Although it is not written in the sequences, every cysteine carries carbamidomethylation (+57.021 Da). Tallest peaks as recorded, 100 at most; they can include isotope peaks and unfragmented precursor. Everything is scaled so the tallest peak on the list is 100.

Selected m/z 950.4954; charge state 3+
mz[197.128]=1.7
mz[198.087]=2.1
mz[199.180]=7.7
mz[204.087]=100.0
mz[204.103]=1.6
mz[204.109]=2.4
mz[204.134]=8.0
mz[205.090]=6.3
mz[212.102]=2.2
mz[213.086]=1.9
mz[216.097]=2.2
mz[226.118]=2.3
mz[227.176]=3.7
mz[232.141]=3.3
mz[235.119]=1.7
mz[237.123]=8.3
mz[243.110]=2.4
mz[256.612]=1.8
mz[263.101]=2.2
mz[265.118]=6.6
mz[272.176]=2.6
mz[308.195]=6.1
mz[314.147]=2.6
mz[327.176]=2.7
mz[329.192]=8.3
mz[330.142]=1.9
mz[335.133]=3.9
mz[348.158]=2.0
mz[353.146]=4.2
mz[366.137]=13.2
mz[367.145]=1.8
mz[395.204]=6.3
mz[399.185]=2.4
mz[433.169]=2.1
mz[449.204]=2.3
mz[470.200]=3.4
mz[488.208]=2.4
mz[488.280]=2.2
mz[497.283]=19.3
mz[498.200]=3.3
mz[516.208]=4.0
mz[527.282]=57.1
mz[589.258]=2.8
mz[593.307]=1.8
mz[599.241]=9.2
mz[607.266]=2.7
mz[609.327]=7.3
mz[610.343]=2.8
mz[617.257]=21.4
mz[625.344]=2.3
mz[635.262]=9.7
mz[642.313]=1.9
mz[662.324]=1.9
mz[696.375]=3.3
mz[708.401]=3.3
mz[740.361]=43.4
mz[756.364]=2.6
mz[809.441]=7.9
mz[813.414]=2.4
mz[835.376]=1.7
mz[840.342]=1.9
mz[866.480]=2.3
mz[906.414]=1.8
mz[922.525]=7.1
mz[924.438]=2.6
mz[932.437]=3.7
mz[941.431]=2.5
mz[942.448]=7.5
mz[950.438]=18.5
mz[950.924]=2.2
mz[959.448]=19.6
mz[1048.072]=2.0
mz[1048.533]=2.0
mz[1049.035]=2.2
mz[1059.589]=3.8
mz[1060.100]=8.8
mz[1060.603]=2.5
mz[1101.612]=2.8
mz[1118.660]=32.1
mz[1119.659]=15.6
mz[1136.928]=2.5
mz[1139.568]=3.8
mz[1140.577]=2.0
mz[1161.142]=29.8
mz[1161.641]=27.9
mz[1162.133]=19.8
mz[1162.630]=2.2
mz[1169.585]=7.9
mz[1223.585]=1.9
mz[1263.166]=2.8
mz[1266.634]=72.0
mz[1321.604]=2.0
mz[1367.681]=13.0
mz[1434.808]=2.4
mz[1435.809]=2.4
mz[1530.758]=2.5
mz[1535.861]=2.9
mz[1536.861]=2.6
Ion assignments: a2 199.180, oxonium HexNAc 204.087, b2 227.176, y2 232.141, oxonium HexHexNAc 366.137, y3 395.204, y5 609.327, y6 708.401, y7 809.441, y8 922.525, Y0++ 1059.589, Y0++ iso1 1060.100, Y0++ iso2 1060.603, y10-NH3 1101.612, y10 1118.660, y10 iso1 1119.659, Y1++ 1161.142, Y1++ iso1 1161.641, Y1++ iso2 1162.133, Y1++ iso3 1162.630, y13 1434.808, y13 iso1 1435.809, y14 1535.861, y14 iso1 1536.861
Interpretation: LINQN[Glycan:HexNAc2Hex2]TTSKPVLTVTLYGR at M+1
Probability: 90%
Mods: an N-glycan of composition HexNAc2Hex2 on N5; Chemical formula: C122H206N28O49; Intensity explained: 40%; Bonds covered: 10 of 18

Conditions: The analysed material came from Taeniopygia guttata. Sample conditions: run type: fraction series; extract: RIPA buffer protein extract, SDS-PAGE in-gel tryptic digest. Proteolytic enzyme: trypsin. Instrument: Q Exactive (fragmentation by HCD).